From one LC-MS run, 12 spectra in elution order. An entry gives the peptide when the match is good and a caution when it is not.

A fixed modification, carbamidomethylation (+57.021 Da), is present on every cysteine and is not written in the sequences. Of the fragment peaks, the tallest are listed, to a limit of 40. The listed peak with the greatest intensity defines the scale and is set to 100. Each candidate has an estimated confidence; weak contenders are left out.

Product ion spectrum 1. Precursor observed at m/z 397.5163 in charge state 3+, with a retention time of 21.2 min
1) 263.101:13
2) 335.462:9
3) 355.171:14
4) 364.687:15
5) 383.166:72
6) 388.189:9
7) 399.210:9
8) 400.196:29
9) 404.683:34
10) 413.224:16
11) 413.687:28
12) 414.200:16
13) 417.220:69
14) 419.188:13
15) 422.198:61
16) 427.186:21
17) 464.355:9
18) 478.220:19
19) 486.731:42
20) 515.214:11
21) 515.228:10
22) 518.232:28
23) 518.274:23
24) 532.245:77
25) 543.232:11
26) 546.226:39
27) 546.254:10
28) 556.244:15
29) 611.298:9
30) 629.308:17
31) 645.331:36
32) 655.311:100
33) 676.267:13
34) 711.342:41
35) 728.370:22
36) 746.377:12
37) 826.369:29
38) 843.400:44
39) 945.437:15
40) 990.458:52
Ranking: unassigned
Neutral mass: 1189.527 Da

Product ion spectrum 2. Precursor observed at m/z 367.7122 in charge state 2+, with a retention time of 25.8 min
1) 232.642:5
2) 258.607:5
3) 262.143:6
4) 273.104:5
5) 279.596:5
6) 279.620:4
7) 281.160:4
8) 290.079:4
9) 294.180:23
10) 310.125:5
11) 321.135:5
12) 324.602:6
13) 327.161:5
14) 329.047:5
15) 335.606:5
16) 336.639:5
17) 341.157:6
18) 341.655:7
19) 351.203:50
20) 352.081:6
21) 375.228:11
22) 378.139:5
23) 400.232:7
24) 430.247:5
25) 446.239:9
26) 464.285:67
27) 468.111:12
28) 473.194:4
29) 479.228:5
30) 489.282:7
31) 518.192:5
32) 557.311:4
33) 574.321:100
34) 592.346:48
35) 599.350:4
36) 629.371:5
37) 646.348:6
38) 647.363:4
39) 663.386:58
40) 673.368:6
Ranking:
1. AAQLGFK (confidence 99%)
Molecular formula: C34H55N9O9 | Neutral mass: 733.410 Da | Order not fixed by the main ion series: F6-K7
Peak labels: 464.285 y4 | 663.386 y6 | 351.203 y3 | 592.346 y5 | 294.180 y2 | 446.239 int(QLGF) | 646.348 y6-NH3

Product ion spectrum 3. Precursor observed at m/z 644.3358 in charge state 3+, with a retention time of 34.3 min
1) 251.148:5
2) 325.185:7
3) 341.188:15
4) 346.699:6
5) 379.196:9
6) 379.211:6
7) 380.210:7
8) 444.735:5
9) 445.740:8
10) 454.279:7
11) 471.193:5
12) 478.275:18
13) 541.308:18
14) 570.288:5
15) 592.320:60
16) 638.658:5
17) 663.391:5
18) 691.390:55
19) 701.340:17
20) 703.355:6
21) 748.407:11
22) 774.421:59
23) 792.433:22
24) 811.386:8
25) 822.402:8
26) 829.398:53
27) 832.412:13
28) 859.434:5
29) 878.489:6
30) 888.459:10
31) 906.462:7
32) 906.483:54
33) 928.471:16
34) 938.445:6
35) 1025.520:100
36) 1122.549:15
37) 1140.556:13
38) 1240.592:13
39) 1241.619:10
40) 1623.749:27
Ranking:
1. HLQVNVTNPVQCSLHGK (confidence 99%)
Molecular formula: C82H135N27O25S | Neutral mass: 1929.986 Da | Order not fixed by the main ion series: H1-L2, H15-K17
Peak labels: 1025.520 y9 | 592.320 b5 | 774.421 b7-H2O | 691.390 b6 | 906.483 b8 | 829.398 y7 | 792.433 b7 | 478.275 b4 | 541.308 y5 | 701.340 y6 | 928.471 y8 | 341.188 y3 | 1122.549 y10-NH3 | 832.412 y15-NH3^2 | 1240.592 y11 | 888.459 b8-H2O | 811.386 y7-H2O | 454.279 y4 | 325.185 int(PVQ) | 878.489 a8 | 379.211 b3 | 663.391 a6 | 570.288 y10^2 | 444.735 b8-H2O^2 | 251.148 b2 | 638.658 p-NH3^3

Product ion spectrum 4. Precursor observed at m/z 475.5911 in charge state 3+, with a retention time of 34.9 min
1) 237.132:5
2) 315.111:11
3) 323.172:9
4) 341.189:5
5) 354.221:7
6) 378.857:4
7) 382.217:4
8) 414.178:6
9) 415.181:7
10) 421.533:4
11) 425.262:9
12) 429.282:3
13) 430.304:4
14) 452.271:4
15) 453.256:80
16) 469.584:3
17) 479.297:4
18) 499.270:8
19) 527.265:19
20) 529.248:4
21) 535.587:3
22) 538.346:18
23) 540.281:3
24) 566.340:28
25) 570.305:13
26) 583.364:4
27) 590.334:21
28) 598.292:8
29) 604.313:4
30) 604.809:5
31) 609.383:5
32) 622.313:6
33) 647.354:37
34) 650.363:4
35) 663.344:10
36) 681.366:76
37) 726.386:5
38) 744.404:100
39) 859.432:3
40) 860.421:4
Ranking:
1. RPGAALDPGCVLAK (confidence 99%)
Molecular formula: C61H105N19O18S | Neutral mass: 1423.751 Da | Order not fixed by the main ion series: R1-A4, V11-L12, A13-K14
Peak labels: 744.404 y7 | 453.256 b5 | 681.366 b7 | 647.354 y6 | 566.340 b6 | 590.334 y5 | 527.265 int(PGCVL) | 538.346 a6 | 315.111 int(PGC) | 425.262 a5 | 414.178 int(PGCV) | 604.809 b12^2 iso1 | 341.189 b7^2 | 237.132 b2-NH3 | 382.217 b4 | 604.313 b12^2 | 430.304 y4 | 469.584 p-H2O^3 | 859.432 y8

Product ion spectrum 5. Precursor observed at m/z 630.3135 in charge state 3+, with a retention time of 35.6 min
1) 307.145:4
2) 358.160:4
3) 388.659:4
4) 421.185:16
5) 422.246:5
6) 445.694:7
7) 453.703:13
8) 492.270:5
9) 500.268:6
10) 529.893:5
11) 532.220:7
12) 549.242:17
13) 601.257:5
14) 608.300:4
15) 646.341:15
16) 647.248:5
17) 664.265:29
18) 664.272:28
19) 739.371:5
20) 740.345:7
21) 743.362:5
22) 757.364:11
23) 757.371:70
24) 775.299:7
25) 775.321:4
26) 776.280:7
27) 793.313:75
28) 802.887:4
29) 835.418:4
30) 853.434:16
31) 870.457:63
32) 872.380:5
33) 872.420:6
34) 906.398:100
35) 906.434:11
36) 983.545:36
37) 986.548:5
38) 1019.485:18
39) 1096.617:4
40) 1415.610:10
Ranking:
1. KLEEEQIILEDQNCK (confidence 99%)
Molecular formula: C79H133N21O30S | Neutral mass: 1887.919 Da | Order not fixed by the main ion series: K1-E4, E5-Q6, C14-K15
Peak labels: 906.398 y7 | 793.313 y6 | 757.371 b6 | 870.457 b7 | 983.545 b8 | 664.272 y5 | 1019.485 y8 | 549.242 y4 | 853.434 b7-NH3 | 421.185 y3 | 453.703 y7^2 | 775.299 y6-H2O | 776.280 y6-NH3 | 532.220 y4-NH3 | 740.345 b6-NH3 | 872.420 y14-NH3^2 | 500.268 b4 | 739.371 b6-H2O | 647.248 y5-NH3 | 492.270 b8^2 | 358.160 int(LED) | 1096.617 b9 | 307.145 y2

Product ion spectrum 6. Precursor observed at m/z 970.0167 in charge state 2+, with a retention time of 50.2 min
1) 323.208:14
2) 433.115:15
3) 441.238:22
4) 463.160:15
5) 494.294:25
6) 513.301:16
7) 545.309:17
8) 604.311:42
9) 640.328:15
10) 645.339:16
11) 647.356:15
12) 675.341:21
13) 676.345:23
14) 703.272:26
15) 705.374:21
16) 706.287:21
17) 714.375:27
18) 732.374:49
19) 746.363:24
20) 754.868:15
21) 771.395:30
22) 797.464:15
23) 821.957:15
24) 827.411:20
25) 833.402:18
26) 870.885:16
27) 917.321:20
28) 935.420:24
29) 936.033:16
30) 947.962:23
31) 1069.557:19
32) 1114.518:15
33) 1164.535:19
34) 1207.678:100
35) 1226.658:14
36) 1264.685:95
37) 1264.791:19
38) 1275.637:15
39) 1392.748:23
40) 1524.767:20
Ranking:
1. VRLCDLLSHLQRSGER (confidence 25%)
Neutral mass: 1938.019 Da
Peak labels: 1207.678 b10 | 732.374 y6 | 604.311 y5 | 714.375 y6-H2O | 1392.748 y12-H2O | 1069.557 y9

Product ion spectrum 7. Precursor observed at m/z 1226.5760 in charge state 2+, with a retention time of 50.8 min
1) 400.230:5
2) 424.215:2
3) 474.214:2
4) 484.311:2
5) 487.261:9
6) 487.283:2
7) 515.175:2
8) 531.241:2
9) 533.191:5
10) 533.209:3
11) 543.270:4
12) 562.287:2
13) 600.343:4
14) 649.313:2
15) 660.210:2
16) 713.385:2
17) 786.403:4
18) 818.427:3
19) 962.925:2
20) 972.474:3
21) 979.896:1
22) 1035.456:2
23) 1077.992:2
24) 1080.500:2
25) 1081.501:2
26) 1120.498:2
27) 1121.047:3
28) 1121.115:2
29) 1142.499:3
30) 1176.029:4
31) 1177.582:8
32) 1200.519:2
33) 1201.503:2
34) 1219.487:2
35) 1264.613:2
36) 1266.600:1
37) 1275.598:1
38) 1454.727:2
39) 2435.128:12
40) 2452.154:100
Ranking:
1. ATLSSTSGLDLMSESGEGEISPQR (confidence 90%)
Molecular formula: C99H166N28O42S | Neutral mass: 2451.137 Da | Order not fixed by the main ion series: A1-L9, D10-M12, E14-S15, G16-E17, G18-E19, P22-R24
Peak labels: 2452.154 p | 487.261 y4 | 1177.582 b12 | 400.230 y3 | 600.343 y5 | 786.403 y7 | 543.270 b6-H2O | 972.474 y9 | 818.427 b9 | 1264.613 b13 | 1275.598 y12

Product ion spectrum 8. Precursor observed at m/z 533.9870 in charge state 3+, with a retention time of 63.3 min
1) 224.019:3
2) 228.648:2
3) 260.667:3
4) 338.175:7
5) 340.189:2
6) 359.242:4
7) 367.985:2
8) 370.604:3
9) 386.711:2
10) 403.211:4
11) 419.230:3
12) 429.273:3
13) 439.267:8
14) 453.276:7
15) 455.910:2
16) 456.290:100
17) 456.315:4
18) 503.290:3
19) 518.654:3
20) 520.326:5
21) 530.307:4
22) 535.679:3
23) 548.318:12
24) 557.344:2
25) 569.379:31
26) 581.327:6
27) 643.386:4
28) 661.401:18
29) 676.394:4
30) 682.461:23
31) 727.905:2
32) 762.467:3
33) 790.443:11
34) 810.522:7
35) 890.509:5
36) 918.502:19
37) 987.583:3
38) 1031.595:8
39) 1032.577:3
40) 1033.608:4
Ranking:
1. LSHPLLEQLLPALR (confidence 99%)
Molecular formula: C74H126N20O19 | Neutral mass: 1598.939 Da | Order not fixed by the main ion series: L1-L5, A12-R14
Peak labels: 456.290 y4 | 569.379 y5 | 682.461 y6 | 918.502 b8 | 661.401 b6 | 548.318 b5 | 790.443 b7 | 1031.595 b9 | 439.267 y4-NH3 | 810.522 y7 | 581.327 int(PLLEQ) | 520.326 a5 | 890.509 a8 | 359.242 y3 | 530.307 b5-H2O | 643.386 b6-H2O | 228.648 y4^2

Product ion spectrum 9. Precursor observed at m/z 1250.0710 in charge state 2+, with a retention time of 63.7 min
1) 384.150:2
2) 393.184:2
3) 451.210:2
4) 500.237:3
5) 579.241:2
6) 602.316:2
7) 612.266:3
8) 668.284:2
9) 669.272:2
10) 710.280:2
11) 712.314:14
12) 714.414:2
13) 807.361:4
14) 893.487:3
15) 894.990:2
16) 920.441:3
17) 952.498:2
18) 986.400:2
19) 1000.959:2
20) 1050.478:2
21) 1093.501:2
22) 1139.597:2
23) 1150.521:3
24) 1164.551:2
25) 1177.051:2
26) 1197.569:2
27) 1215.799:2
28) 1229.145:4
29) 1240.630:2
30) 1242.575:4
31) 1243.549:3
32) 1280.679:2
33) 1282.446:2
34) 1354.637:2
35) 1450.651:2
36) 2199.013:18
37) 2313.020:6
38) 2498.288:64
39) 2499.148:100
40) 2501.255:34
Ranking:
1. SVDPTQTEYQGMIEIVEEGDMK (confidence 90%)
Molecular formula: C105H167N25O41S2 | Neutral mass: 2498.127 Da | Order not fixed by the main ion series: S1-V2, D3-T5, Q6-I13, V16-E17, E18-G19, D20-K22
Peak labels: 712.314 b7-NH3 | 2313.020 y20 | 807.361 y7 | 920.441 y8 | 500.237 b5 | 1450.651 b13 | 1197.569 y21-H2O^2 | 393.184 y3 | 579.241 y5

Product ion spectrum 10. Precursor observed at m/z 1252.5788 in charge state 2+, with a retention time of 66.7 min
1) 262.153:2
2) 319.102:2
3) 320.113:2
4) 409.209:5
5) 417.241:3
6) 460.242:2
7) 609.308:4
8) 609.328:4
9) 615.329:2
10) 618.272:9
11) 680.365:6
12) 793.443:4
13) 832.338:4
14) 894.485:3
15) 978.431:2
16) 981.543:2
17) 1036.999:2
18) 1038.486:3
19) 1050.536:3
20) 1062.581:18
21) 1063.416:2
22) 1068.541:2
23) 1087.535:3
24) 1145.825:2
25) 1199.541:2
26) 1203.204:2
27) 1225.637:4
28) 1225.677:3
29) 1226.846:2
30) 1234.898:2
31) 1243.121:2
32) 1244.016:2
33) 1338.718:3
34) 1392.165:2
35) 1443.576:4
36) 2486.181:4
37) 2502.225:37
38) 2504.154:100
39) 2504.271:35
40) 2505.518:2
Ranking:
1. CSAIWSEDGCIYPATIASIDFK (confidence 99%)
Molecular formula: C111H166N26O36S2 | Neutral mass: 2503.143 Da | Order not fixed by the main ion series: C1-A3, S6-C10, P13-A14, S18-I19, D20-K22
Peak labels: 2504.154 p | 1062.581 y10 | 618.272 b5 | 680.365 y6 | 409.209 y3 | 609.328 y5 | 1225.637 y11 | 793.443 y7 | 894.485 y8 | 1338.718 y12 | 319.102 b3 | 1036.999 y18^2

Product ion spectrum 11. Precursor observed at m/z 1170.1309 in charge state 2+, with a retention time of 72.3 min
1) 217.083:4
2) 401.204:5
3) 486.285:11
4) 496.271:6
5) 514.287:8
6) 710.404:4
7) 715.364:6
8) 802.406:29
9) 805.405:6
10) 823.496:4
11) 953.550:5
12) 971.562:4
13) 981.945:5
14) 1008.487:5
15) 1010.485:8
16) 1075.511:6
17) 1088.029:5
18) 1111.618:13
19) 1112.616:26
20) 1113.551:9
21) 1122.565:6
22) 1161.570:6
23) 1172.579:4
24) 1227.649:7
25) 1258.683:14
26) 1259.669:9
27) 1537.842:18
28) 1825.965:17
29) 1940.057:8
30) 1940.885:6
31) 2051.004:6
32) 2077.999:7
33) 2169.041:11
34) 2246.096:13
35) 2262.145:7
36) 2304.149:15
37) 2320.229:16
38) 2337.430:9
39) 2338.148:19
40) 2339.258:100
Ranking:
1. LASEIPVLEEFPLVPICVADK (confidence 90%)
Molecular formula: C108H175N23O32S | Neutral mass: 2338.247 Da | Order not fixed by the main ion series: L1-E4, P6-V7, P12-V14, P15-K21
Peak labels: 2339.258 p | 802.406 y7 | 1537.842 b14 | 1825.965 y16 | 1258.683 y11 | 1111.618 y10 | 514.287 b5 | 496.271 b5-H2O | 715.364 int(PVLEEF) | 401.204 b4 | 823.496 b8 | 710.404 b7

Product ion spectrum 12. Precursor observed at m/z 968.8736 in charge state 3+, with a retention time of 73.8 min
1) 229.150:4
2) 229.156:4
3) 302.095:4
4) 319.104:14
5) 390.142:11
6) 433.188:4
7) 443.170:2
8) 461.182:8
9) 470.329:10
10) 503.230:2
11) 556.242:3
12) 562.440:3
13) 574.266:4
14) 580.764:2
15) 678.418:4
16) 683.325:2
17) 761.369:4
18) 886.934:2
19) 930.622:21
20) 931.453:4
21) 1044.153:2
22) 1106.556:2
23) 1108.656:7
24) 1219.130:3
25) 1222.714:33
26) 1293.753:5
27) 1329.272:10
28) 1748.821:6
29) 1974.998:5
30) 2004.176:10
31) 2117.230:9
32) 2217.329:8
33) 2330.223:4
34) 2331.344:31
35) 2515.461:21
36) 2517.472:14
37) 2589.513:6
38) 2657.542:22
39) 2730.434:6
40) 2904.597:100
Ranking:
1. CSAAALDVLANVYRDELLPHILPLLK (confidence 90%)
Molecular formula: C132H218N34O37S | Neutral mass: 2903.599 Da | Order not fixed by the main ion series: C1-S2, A10-E16, P19-L22, P23-K26
Peak labels: 2904.597 p | 1222.714 y21^2 | 2331.344 y20 | 2657.542 y24 | 930.622 y8 | 2515.461 y22 | 319.104 b3 | 390.142 b4 | 2004.176 y17 | 1329.272 y24^2 | 470.329 y4 | 2117.230 y18 | 461.182 b5 | 1108.656 y19^2 | 1748.821 b16 | 1293.753 y23^2 | 1974.998 b18 | 433.188 a5 | 931.453 b17^2 | 574.266 b6 | 443.170 b5-H2O

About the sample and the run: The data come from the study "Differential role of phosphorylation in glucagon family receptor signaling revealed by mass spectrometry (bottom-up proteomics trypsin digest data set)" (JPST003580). Sample source (organism): Homo sapiens. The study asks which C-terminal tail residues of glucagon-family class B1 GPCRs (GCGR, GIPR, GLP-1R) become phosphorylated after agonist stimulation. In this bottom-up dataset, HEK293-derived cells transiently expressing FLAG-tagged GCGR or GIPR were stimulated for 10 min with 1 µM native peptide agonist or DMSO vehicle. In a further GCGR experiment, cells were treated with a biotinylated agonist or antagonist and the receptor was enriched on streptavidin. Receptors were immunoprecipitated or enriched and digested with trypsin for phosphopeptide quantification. Sample details: strain: FreeStyle 293-F; material: cells; treatment: vehicle (DMSO); time: 10 min. Protease used: trypsin.